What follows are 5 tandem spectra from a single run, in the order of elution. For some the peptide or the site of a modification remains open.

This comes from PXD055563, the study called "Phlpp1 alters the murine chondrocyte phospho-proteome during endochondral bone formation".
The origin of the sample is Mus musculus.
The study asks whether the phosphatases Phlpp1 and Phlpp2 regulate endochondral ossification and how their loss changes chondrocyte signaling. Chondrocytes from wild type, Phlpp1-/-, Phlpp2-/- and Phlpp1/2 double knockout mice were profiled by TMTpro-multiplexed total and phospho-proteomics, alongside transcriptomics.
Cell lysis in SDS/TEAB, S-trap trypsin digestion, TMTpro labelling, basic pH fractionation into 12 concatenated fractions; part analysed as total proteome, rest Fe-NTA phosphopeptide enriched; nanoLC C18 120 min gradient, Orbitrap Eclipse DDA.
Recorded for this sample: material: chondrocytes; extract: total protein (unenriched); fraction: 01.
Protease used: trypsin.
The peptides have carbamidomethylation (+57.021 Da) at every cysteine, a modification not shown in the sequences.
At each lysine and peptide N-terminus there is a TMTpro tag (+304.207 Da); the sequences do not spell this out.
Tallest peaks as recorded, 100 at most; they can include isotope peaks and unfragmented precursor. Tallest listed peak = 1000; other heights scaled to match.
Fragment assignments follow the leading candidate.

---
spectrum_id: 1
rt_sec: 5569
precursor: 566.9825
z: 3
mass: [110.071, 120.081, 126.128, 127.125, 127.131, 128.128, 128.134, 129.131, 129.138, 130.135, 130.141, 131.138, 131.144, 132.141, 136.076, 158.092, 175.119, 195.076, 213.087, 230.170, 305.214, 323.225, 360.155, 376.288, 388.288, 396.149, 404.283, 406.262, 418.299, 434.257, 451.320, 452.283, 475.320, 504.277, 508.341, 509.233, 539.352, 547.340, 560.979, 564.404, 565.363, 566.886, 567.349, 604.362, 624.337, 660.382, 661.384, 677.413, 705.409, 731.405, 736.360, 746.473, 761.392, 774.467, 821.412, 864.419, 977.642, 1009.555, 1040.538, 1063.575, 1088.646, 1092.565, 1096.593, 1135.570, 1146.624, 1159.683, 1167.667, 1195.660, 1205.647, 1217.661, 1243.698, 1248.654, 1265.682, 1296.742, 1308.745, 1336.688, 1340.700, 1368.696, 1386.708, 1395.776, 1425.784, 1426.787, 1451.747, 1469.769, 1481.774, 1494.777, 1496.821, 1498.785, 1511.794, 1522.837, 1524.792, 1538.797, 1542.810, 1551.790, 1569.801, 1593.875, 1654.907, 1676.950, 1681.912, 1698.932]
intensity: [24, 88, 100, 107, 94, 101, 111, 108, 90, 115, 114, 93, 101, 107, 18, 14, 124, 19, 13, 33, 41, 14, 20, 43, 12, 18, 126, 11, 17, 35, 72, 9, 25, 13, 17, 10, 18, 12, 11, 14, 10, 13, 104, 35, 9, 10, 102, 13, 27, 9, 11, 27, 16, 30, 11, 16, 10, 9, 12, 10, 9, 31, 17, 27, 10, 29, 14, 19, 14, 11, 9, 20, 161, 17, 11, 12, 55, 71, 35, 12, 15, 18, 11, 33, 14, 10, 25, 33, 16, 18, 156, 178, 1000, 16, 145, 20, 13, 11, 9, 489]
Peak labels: none made
Best candidate: not identified
Observed mass: 1697.926 Da

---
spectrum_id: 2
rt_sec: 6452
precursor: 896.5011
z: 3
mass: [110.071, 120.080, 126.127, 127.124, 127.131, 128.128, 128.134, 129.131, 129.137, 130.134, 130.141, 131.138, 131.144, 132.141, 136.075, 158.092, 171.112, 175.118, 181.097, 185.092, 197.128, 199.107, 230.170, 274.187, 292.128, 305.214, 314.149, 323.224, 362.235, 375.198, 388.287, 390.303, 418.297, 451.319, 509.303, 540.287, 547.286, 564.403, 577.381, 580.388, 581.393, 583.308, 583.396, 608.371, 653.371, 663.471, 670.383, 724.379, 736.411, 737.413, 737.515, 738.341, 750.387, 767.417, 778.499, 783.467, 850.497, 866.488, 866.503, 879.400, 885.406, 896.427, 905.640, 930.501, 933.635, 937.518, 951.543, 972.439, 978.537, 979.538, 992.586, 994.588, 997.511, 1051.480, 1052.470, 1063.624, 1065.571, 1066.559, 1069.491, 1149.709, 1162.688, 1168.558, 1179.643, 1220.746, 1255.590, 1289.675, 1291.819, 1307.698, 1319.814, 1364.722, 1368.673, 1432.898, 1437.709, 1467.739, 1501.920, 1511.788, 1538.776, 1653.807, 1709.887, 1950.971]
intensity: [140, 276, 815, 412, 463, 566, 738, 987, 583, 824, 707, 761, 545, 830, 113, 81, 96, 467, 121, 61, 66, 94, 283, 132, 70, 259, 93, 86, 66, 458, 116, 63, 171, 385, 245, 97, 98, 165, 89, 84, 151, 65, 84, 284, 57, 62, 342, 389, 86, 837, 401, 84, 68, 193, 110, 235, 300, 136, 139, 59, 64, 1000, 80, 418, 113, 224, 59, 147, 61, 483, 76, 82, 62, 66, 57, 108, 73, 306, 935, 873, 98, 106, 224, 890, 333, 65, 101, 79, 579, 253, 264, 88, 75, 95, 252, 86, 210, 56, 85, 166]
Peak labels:
451.319: y1
564.403: y2
663.471: y3
778.499: y4
418.297: b1
670.383: b3
783.467: b4
930.501: b5
547.286: b6++
608.371: y8-NH3++
866.503: b5-CH4SO
1437.709: b9-H2O
390.303: a1
110.071: H immonium
120.080: F immonium
136.075: Y immonium
305.214: intact tag
126.127: reporter
127.124: reporter
127.131: reporter
128.128: reporter
128.134: reporter
129.131: reporter
129.137: reporter
130.134: reporter
130.141: reporter
131.138: reporter
131.144: reporter
132.141: reporter
Best candidate: LHDLM[Oxidation]YFNTLNNIDVIK 90%
Elemental formula: C110[13C]14H197N25[15N]4O34S
Bonds covered: 9 of 16
Observed mass: 2686.481 Da

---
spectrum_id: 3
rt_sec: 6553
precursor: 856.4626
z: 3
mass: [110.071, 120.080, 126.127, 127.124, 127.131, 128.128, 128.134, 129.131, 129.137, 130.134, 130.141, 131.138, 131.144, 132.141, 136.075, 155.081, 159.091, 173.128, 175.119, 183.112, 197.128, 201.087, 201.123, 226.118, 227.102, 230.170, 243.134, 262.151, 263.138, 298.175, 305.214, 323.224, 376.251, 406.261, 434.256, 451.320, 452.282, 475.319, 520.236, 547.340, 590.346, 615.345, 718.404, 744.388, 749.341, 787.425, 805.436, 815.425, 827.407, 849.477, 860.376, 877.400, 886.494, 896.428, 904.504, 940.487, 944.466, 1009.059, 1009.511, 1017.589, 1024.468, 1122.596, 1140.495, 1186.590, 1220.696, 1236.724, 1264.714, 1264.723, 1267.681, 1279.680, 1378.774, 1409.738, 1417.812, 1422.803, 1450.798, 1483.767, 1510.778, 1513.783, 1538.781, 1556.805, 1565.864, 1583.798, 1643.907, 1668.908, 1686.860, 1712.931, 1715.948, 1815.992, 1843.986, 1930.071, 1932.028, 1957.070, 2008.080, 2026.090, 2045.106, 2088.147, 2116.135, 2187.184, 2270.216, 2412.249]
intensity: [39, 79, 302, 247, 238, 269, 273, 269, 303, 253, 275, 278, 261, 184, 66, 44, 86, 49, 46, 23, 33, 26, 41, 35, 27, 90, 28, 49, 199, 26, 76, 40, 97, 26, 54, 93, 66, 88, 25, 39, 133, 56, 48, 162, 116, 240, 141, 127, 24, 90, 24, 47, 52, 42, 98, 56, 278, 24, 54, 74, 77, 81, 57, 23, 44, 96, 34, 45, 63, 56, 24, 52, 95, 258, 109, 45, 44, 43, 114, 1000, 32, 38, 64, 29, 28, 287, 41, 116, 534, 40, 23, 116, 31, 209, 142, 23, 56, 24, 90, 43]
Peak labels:
376.251: b1
475.319: b2
590.346: b3
718.404: b4
805.436: b5
904.504: b6
1017.589: b7
1417.812: b10
1643.907: b12
1843.986: b14
1957.070: b15
263.138: y2-H2O
787.425: b5-H2O
886.494: b6-H2O
2026.090: b16-H2O
2270.216: b19-NH3
1815.992: a14
136.075: Y immonium
305.214: intact tag
126.127: reporter
127.124: reporter
127.131: reporter
128.128: reporter
128.134: reporter
129.131: reporter
129.137: reporter
130.134: reporter
130.141: reporter
131.138: reporter
131.144: reporter
132.141: reporter
Best candidate: AVDQSVLLMRPEAELSAATVY 99%
Elemental formula: C107[13C]7H188N26[15N]2O36S
Bonds covered: 11 of 20
Observed mass: 2566.366 Da

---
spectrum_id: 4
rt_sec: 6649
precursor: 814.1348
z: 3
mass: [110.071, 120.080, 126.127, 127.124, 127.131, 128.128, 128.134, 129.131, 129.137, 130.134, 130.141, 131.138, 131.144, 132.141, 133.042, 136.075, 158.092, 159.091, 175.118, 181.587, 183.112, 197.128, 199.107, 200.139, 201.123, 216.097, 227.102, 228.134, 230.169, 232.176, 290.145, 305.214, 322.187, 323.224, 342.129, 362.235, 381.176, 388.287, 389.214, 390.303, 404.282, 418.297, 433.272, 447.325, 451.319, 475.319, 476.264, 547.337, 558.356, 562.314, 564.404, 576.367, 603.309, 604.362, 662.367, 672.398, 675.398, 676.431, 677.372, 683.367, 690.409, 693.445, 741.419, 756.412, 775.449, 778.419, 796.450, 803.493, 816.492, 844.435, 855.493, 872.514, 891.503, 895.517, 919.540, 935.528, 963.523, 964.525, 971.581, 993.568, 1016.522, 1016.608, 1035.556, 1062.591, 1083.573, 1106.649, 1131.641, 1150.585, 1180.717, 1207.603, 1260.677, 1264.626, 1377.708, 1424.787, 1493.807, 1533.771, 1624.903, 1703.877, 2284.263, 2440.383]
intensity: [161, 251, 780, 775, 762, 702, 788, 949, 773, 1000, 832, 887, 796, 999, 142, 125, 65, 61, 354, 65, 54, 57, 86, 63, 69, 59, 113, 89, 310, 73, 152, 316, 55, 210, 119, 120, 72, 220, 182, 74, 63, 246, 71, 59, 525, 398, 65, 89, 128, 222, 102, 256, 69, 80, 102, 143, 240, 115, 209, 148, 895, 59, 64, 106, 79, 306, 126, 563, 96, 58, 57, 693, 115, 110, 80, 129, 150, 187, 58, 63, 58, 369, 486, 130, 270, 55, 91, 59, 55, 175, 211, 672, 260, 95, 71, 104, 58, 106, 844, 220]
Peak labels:
175.118: y1
816.492: y7
1016.608: y9
1131.641: y10
1260.677: y11
1533.771: y14
1703.877: y16
1180.717: b6
1424.787: b8
756.412: b9++
1624.903: b10
158.092: y1-NH3
1493.807: b9-H2O
2440.383: prec
305.214: intact tag
126.127: reporter
127.124: reporter
127.131: reporter
128.128: reporter
128.134: reporter
129.131: reporter
129.137: reporter
130.134: reporter
130.141: reporter
131.138: reporter
131.144: reporter
132.141: reporter
Best candidate: KGLGTDEDSILNLLTSR 90%
Elemental formula: C93[13C]14H184N24[15N]4O35
Bonds covered: 8 of 16
Observed mass: 2439.383 Da

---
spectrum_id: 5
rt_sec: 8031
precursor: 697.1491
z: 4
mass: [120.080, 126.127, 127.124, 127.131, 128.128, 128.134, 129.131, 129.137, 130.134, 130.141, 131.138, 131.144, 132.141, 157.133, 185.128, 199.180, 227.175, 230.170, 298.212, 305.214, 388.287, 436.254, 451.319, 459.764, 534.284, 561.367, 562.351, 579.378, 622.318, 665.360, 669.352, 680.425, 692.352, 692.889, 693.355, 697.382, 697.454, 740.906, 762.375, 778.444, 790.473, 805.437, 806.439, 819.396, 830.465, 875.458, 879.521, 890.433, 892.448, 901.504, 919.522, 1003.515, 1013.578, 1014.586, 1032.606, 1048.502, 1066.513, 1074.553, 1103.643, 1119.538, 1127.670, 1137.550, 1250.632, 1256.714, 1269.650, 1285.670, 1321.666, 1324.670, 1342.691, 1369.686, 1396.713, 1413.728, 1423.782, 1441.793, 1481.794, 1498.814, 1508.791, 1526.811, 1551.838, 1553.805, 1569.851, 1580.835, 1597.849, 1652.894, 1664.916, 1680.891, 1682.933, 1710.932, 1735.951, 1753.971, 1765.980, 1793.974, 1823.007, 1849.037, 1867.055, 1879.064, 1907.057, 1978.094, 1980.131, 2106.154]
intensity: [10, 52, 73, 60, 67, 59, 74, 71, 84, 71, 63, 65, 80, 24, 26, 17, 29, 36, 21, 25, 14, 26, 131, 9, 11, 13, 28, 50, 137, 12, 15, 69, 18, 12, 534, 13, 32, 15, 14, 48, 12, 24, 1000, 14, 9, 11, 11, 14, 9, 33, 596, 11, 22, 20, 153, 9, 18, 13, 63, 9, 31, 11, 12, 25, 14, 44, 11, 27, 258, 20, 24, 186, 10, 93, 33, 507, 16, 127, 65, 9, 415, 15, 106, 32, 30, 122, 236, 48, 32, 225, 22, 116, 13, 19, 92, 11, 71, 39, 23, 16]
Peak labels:
451.319: y1
579.378: y2
680.425: y3
879.521: y5
1256.714: y8
692.889: y9++
1441.793: y10
1498.814: y11
1569.851: y12
1682.933: y13
1753.971: y14
1867.055: y15
1980.131: y16
436.254: b1
622.318: b3
693.355: b4
806.439: b5
919.522: b6
1032.606: b7
1103.643: b8
1680.891: b14
1793.974: b15
1907.057: b16
1978.094: b17
2106.154: b18
561.367: y2-H2O
562.351: y2-NH3
790.473: y4-H2O
1423.782: y10-H2O
1481.794: y11-NH3
740.906: y11-H2O++
1551.838: y12-H2O
1664.916: y13-H2O
1735.951: y14-H2O
1849.037: y15-H2O
901.504: b6-H2O
665.360: a4
778.444: a5
1652.894: a14
1765.980: a15
1879.064: a16
157.133: int(AI-CO)
185.128: int(AI)
199.180: int(II-CO)
227.175: int(II)
298.212: int(AII)
305.214: intact tag
126.127: reporter
127.124: reporter
127.131: reporter
128.128: reporter
128.134: reporter
129.131: reporter
129.137: reporter
130.134: reporter
130.141: reporter
131.138: reporter
131.144: reporter
132.141: reporter
Best candidate: MADAIILAIAGGQELLAQTQK + a sodium ion in place of a proton (+21.982 Da) (site open) 90%
Observed mass: 2784.567 Da